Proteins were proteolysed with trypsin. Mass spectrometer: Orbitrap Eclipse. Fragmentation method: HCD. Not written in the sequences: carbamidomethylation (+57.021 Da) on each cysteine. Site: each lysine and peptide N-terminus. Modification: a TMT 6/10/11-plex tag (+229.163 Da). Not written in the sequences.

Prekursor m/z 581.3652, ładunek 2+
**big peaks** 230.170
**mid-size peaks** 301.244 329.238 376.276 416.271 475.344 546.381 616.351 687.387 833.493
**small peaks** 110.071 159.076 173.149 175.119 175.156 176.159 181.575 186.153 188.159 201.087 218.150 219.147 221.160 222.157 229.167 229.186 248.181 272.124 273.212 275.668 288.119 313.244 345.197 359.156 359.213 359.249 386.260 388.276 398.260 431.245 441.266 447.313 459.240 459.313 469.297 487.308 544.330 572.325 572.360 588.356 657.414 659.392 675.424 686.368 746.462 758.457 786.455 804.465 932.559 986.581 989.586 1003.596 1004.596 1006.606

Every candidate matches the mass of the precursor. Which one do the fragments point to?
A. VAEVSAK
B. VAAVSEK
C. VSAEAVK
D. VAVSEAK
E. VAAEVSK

Best fit: C

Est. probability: 0.99
Peaks accounted for:
internal SA	159.08
internal AE	201.09
cleaved tag	230.17
internal AEA	272.12
internal SAE	288.12
a1	301.24
b1	329.24
internal SAEA	359.16
y1-NH3	359.25
y1	376.28
a2	388.28
b2-H2O	398.26
b2	416.27
a3	459.31
b3-H2O	469.30
y2	475.34
b3	487.31
y3	546.38
prec-H2O 2+	572.36
a4	588.36
b4	616.35
y4-H2O	657.41
a5	659.39
y4	675.42
b5	687.39
y5	746.46
a6	758.46
b6	786.46
y6	833.49